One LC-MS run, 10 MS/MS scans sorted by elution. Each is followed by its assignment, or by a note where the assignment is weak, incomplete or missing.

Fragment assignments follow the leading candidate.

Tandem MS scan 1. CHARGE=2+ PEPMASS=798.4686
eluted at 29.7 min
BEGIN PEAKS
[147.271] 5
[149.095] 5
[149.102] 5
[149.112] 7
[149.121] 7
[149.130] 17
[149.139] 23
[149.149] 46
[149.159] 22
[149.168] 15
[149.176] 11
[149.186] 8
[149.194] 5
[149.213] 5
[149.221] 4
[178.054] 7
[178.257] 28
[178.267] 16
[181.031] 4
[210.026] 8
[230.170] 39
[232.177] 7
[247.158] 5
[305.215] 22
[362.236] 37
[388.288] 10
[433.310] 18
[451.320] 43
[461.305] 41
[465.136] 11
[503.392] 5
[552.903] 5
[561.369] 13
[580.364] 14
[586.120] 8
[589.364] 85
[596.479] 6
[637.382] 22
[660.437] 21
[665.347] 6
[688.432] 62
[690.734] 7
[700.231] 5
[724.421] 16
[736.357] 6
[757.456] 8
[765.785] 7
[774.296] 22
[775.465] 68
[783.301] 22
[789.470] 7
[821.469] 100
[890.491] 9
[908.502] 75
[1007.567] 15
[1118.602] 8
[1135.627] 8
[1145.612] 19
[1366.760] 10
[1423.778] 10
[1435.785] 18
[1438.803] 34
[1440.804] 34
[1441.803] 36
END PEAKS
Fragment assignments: 451.320 -> y1 | 580.364 -> y2 | 637.382 -> y3 | 724.421 -> y4 | 821.469 -> y5 | 908.502 -> y6 | 1007.567 -> y7 | 1135.627 -> y8 | 362.236 -> b1 | 461.305 -> b2 | 589.364 -> b3 | 688.432 -> b4 | 775.465 -> b5 | 1145.612 -> b9 | 890.491 -> y6-H2O | 1118.602 -> y8-NH3 | 757.456 -> b5-H2O | 433.310 -> a2 | 561.369 -> a3 | 660.437 -> a4 | 305.215 -> cleaved tag
Leading candidate: (+304.21)-GVQVSPSGEK(+304.21) (0.99)
Modified residues: a TMTpro tag on the N-terminus and a TMTpro tag on K10

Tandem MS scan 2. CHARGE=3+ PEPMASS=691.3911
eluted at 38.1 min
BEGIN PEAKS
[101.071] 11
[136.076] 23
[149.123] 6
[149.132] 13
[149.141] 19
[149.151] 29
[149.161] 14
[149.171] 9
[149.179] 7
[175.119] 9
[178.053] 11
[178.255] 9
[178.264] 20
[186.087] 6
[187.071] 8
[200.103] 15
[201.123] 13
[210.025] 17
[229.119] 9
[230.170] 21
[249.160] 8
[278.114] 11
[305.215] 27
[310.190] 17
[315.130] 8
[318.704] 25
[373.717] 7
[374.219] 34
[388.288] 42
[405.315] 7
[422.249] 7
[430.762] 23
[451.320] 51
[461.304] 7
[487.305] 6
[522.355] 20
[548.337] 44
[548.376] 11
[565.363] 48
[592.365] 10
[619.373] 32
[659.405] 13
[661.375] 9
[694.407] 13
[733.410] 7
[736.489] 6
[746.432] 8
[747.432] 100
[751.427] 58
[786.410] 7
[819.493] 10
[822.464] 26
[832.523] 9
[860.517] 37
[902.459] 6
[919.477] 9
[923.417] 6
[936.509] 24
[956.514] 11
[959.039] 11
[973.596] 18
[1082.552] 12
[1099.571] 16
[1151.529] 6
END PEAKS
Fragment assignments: 451.320 -> y1 | 565.363 -> y2 | 694.407 -> y3 | 751.427 -> y4 | 822.464 -> y5 | 936.509 -> y6 | 1099.571 -> y7 | 548.337 -> b2 | 619.373 -> b3 | 310.190 -> b3^2 | 747.432 -> b4 | 374.219 -> b4^2 | 860.517 -> b5 | 430.762 -> b5^2 | 973.596 -> b6 | 487.305 -> b6^2 | 661.375 -> b9^2 | 733.410 -> y4-H2O | 919.477 -> y6-NH3 | 1082.552 -> y7-NH3 | 422.249 -> b5-NH3^2 | 405.315 -> a1 | 832.523 -> a5 | 186.087 -> NA internal | 187.071 -> DA internal | 200.103 -> AQ internal | 278.114 -> YN internal | 315.130 -> DAQ internal | 101.071 -> immonium Q | 136.076 -> immonium Y | 305.215 -> cleaved tag
Leading candidate: K(+304.21)DAQILYNAGENK(+304.21) (0.95) or (+304.21)-KDAQILYNAGENK(+304.21) (0.05)
These differ only in where the modification sits.
Modified residues: a TMTpro tag on K1 and a TMTpro tag on K13

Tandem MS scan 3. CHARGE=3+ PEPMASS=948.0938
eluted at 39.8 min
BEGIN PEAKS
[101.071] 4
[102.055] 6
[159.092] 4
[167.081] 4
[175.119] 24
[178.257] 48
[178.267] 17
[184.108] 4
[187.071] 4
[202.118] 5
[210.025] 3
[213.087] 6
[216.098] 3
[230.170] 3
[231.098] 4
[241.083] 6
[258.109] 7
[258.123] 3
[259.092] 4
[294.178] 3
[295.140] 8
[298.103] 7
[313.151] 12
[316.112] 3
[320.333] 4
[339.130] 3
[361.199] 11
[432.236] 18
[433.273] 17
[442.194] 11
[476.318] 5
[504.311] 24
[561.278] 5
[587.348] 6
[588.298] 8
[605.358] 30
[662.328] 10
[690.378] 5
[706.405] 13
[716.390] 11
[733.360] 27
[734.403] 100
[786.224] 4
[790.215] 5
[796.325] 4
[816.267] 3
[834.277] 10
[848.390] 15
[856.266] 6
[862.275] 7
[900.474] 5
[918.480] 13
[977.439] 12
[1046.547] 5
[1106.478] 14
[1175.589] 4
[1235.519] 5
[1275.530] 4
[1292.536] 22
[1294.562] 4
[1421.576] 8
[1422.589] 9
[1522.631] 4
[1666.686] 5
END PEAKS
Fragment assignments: 175.119 -> y1 | 361.199 -> y2 | 432.236 -> y3 | 561.278 -> y4 | 662.328 -> y5 | 733.360 -> y6 | 848.390 -> y7 | 977.439 -> y8 | 1106.478 -> y9 | 1235.519 -> y10 | 1292.536 -> y11 | 1421.576 -> y12 | 1522.631 -> y13 | 1666.686 -> y15 | 433.273 -> b2 | 504.311 -> b3 | 605.358 -> b4 | 734.403 -> b5 | 918.480 -> b7 | 1046.547 -> b8 | 1175.589 -> b9 | 796.325 -> y14-H2O^2 | 587.348 -> b4-H2O | 716.390 -> b5-H2O | 900.474 -> b7-H2O | 476.318 -> a3 | 706.405 -> a5 | 187.071 -> EG internal | 213.087 -> TE-H2O internal | 216.098 -> SQ internal | 231.098 -> TE internal | 241.083 -> EE-H2O internal | 258.109 -> QE internal | 258.123 -> AW internal | 259.092 -> EE internal | 295.140 -> PSQ-H2O internal | 298.103 -> EGE-H2O internal | 313.151 -> PSQ internal | 316.112 -> EGE internal | 442.194 -> EPSQ internal | 101.071 -> immonium Q | 102.055 -> immonium E | 159.092 -> immonium W | 1422.589 -> y12+i
Leading candidate: (+304.21)-GAATEPSQEGSTEGEEEDATEAWR isolated at M+1 (0.99)
Modified residues: a TMTpro tag on the N-terminus

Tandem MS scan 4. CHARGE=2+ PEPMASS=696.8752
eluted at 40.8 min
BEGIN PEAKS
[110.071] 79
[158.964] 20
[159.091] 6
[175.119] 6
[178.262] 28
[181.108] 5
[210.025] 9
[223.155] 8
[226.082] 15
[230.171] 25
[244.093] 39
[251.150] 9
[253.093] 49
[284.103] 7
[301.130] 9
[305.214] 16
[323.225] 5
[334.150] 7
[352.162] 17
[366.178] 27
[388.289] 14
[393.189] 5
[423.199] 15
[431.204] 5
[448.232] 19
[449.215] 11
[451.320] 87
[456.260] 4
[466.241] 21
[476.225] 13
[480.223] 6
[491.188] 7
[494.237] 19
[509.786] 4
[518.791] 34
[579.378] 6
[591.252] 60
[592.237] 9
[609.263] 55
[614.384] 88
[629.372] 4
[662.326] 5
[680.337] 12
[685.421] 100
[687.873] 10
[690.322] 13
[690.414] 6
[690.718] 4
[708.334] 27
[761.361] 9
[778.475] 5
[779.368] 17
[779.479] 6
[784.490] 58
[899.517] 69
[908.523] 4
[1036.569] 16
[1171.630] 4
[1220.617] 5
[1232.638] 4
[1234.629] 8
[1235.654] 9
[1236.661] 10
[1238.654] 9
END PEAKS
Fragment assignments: 451.320 -> y1 | 614.384 -> y2 | 784.490 -> y4 | 899.517 -> y5 | 494.237 -> b5 | 609.263 -> b6 | 779.368 -> b8 | 1238.654 -> y9-NH3 | 476.225 -> b5-H2O | 591.252 -> b6-H2O | 761.361 -> b8-H2O | 466.241 -> a5 | 687.873 -> precursor-H2O^2 | 110.071 -> immonium H | 305.214 -> cleaved tag
Leading candidate: HGEAVDGLYK(+304.21) (0.40) or something unlisted (0.60)

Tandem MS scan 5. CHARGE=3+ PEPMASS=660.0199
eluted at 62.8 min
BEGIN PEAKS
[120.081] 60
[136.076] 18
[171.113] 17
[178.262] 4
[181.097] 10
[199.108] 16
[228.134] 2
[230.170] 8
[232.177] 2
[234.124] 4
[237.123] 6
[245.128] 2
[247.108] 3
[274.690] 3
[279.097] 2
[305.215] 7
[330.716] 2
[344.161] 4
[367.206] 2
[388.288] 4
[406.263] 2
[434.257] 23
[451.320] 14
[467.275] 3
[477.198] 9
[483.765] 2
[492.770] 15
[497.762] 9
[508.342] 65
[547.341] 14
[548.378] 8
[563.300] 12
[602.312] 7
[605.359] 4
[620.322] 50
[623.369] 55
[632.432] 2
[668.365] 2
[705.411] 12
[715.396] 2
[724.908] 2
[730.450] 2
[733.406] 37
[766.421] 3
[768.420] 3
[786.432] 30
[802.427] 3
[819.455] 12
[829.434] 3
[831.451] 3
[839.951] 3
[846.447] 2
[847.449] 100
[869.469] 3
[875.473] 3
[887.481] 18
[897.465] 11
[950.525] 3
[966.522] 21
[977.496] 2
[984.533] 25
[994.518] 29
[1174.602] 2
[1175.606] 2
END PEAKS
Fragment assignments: 451.320 -> y1 | 508.342 -> y2 | 623.369 -> y3 | 786.432 -> y4 | 887.481 -> y5 | 984.533 -> y6 | 492.770 -> y6^2 | 434.257 -> b1 | 563.300 -> b2 | 620.322 -> b3 | 733.406 -> b4 | 847.449 -> b5 | 994.518 -> b6 | 605.359 -> y3-H2O | 768.420 -> y4-H2O | 869.469 -> y5-H2O | 966.522 -> y6-H2O | 483.765 -> y6-H2O^2 | 602.312 -> b3-H2O | 715.396 -> b4-H2O | 829.434 -> b5-H2O | 977.496 -> b6-NH3 | 1174.602 -> b8-H2O | 406.263 -> a1 | 705.411 -> a4 | 819.455 -> a5 | 171.113 -> GL internal | 181.097 -> PT-H2O internal | 199.108 -> PT internal | 228.134 -> LN internal | 245.128 -> FP internal | 279.097 -> YD internal | 477.198 -> PTYD internal | 120.081 -> immonium F | 136.076 -> immonium Y | 305.215 -> cleaved tag | 1175.606 -> b8-H2O+i
Leading candidate: (+304.21)-EEGLNFPTYDGK(+304.21) (0.99)
Modified residues: a TMTpro tag on the N-terminus and a TMTpro tag on K12

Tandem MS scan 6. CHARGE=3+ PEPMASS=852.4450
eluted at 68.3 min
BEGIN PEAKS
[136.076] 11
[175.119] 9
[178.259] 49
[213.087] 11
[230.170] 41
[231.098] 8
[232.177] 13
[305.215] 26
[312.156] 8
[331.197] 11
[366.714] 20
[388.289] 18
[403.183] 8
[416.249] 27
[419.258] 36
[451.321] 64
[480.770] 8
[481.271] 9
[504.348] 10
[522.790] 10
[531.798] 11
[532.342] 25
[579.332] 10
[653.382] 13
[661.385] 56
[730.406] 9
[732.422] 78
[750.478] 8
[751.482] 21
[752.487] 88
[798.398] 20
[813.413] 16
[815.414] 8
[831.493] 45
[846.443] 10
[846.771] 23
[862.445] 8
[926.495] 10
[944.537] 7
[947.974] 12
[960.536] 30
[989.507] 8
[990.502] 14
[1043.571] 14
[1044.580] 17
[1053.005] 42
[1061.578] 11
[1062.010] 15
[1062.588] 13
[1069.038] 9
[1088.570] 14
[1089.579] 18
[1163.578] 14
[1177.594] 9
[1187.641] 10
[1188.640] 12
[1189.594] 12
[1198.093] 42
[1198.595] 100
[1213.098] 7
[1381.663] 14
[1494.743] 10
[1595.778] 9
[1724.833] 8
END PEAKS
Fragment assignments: none
Leading candidate: unknown

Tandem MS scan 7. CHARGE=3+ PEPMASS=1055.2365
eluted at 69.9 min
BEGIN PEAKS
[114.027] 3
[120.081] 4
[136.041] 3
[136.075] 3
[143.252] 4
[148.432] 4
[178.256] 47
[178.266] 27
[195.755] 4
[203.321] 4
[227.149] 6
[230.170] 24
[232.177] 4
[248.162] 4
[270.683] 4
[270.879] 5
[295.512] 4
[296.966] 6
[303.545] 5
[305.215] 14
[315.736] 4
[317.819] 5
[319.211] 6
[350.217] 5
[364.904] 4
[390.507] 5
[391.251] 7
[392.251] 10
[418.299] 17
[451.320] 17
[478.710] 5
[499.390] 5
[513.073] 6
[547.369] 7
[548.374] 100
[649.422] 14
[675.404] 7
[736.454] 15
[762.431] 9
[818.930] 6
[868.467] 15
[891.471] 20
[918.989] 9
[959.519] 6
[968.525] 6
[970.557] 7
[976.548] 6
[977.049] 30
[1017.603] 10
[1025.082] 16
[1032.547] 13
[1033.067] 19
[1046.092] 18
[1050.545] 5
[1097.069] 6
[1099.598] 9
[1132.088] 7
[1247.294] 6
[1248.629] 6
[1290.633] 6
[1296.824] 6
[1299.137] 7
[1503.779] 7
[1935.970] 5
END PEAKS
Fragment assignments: 451.320 -> y1 | 548.374 -> y2 | 649.422 -> y3 | 736.454 -> y4 | 970.557 -> y6 | 1099.598 -> y7 | 418.299 -> b1 | 675.404 -> b3 | 762.431 -> b4 | 891.471 -> b5 | 818.930 -> b11^2 | 868.467 -> b12^2 | 918.989 -> b13^2 | 968.525 -> b14^2 | 1032.547 -> b15^2 | 1097.069 -> b16^2 | 959.519 -> b14-H2O^2 | 1132.088 -> b17-NH3^2 | 1248.629 -> b19-H2O^2 | 120.081 -> immonium F | 136.075 -> immonium Y | 305.215 -> cleaved tag
Leading candidate: (+304.21)-LQESEPIRSEYVTVQESFSTPK(+304.21) isolated at M+1 (0.99)
Modified residues: a TMTpro tag on the N-terminus and a TMTpro tag on K22

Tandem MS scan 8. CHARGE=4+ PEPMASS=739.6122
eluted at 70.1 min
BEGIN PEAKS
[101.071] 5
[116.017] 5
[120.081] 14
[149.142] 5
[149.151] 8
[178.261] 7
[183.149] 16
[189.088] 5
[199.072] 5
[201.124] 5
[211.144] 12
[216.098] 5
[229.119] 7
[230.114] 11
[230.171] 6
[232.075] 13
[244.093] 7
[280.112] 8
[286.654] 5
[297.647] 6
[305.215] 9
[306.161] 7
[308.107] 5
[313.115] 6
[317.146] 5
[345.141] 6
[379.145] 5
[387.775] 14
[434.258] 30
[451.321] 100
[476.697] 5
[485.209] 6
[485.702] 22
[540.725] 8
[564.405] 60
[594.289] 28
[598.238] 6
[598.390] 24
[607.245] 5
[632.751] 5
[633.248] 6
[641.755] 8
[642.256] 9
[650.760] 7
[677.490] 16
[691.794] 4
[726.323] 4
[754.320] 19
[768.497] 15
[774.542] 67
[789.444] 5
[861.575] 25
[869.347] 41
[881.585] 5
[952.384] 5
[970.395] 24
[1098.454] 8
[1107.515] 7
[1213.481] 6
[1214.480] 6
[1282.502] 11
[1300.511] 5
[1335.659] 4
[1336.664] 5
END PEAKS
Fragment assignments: 451.321 -> y1 | 564.405 -> y2 | 677.490 -> y3 | 774.542 -> y4 | 387.775 -> y4^2 | 861.575 -> y5 | 434.258 -> b1 | 594.289 -> b2 | 754.320 -> b3 | 869.347 -> b4 | 970.395 -> b5 | 1098.454 -> b6 | 1213.481 -> b7 | 1300.511 -> b8 | 952.384 -> b5-H2O | 1282.502 -> b8-H2O | 726.323 -> a3 | 183.149 -> PL-CO internal | 189.088 -> ST internal | 211.144 -> PL internal | 216.098 -> QS internal | 230.114 -> TQ internal | 232.075 -> AC(+57.02) internal | 244.093 -> QD internal | 280.112 -> C(+57.02)F-CO internal | 308.107 -> C(+57.02)F internal | 317.146 -> STQ internal | 345.141 -> DTQ internal | 379.145 -> AC(+57.02)F internal | 101.071 -> immonium Q | 120.081 -> immonium F | 305.215 -> cleaved tag | 1214.480 -> b7+i
Leading candidate: (+304.21)-EC(+57.02)C(+57.02)DTQDSVAC(+57.02)FSTQSPLLK(+304.21) isolated at M+1 (0.99)
Modified residues: a TMTpro tag on the N-terminus, carbamidomethylation on C2, carbamidomethylation on C3, carbamidomethylation on C11 and a TMTpro tag on K20

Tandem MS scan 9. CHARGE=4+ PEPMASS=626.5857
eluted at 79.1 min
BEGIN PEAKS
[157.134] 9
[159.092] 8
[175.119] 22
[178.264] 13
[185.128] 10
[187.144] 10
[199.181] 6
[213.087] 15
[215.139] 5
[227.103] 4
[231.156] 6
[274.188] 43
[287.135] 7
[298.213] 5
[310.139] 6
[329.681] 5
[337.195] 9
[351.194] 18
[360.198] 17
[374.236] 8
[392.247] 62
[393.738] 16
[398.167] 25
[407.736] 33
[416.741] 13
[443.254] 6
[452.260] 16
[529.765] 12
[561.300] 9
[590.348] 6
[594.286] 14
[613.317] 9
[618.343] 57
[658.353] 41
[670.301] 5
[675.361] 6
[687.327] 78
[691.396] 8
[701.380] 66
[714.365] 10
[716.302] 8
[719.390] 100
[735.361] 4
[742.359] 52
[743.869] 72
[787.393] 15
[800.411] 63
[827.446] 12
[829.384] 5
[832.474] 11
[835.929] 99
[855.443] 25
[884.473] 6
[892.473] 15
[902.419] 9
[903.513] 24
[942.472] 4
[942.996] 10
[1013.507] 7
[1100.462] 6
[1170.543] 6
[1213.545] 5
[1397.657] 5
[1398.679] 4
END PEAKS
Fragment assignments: 175.119 -> y1 | 274.188 -> y2 | 561.300 -> y5 | 658.353 -> y6 | 329.681 -> y6^2 | 787.393 -> y7 | 902.419 -> y8 | 529.765 -> y9^2 | 594.286 -> y10^2 | 687.327 -> y11^2 | 743.869 -> y12^2 | 800.411 -> y13^2 | 835.929 -> y14^2 | 892.473 -> y15^2 | 942.996 -> y16^2 | 392.247 -> b1 | 618.343 -> b3 | 719.390 -> b4 | 832.474 -> b5 | 903.513 -> b6 | 1170.543 -> y10-NH3 | 735.361 -> y12-NH3^2 | 701.380 -> b4-H2O | 590.348 -> a3 | 691.396 -> a4 | 157.134 -> IA-CO internal | 185.128 -> IA internal | 187.144 -> TI-CO internal | 215.139 -> TI internal | 227.103 -> PE internal | 298.213 -> IAL internal | 159.092 -> immonium W
Leading candidate: (+304.21)-SPETIALIWERDEPGTEVR isolated at M+1 (0.99)
Modified residues: a TMTpro tag on the N-terminus

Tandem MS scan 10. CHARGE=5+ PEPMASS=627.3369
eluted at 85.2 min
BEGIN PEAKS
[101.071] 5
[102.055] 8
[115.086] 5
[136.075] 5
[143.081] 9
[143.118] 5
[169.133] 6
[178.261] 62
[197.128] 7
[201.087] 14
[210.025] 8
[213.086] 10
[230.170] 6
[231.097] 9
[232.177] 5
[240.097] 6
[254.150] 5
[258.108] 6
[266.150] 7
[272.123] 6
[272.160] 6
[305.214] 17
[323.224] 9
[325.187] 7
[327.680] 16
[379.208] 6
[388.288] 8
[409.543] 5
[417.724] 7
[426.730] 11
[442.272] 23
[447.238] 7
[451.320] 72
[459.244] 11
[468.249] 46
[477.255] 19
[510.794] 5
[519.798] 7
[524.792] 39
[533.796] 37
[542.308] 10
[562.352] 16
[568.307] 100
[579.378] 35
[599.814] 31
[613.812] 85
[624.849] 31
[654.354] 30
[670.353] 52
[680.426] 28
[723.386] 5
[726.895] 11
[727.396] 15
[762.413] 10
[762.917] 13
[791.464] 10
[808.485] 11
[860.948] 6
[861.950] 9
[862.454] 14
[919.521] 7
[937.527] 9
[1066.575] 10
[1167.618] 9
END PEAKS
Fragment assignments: 451.320 -> y1 | 579.378 -> y2 | 680.426 -> y3 | 808.485 -> y4 | 937.527 -> y5 | 1167.618 -> y7 | 442.272 -> b1 | 654.354 -> b3 | 327.680 -> b3^2 | 426.730 -> b5^2 | 477.255 -> b6^2 | 533.796 -> b7^2 | 613.812 -> b8^2 | 670.353 -> b9^2 | 726.895 -> b10^2 | 762.413 -> b11^2 | 862.454 -> b13^2 | 562.352 -> y2-NH3 | 791.464 -> y4-NH3 | 919.521 -> y5-H2O | 417.724 -> b5-H2O^2 | 468.249 -> b6-H2O^2 | 524.792 -> b7-H2O^2 | 115.086 -> AA-CO internal | 143.081 -> AA internal | 201.087 -> AE internal | 213.086 -> PD internal | 231.097 -> TE internal | 240.097 -> EQ-H2O internal | 254.150 -> GLT-H2O internal | 258.108 -> EQ internal | 272.123 -> AAE internal | 272.160 -> GLT internal | 101.071 -> immonium Q | 102.055 -> immonium E | 305.214 -> cleaved tag | 727.396 -> b10^2+i | 762.917 -> b11^2+i
Leading candidate: (+304.21)-HPDPTTLC(+57.02)LIAAEAGLTEEQTQK(+304.21) isolated at M+1 (0.99)
Modified residues: a TMTpro tag on the N-terminus, carbamidomethylation on C8 and a TMTpro tag on K23

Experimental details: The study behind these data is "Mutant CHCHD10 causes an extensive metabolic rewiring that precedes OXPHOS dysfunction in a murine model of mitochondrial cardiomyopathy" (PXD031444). Origin (species): Mus musculus. Sample conditions: material: heart. The proteins underwent trypsin digestion. MS instrument: Orbitrap Fusion Lumos | fragmentation: HCD.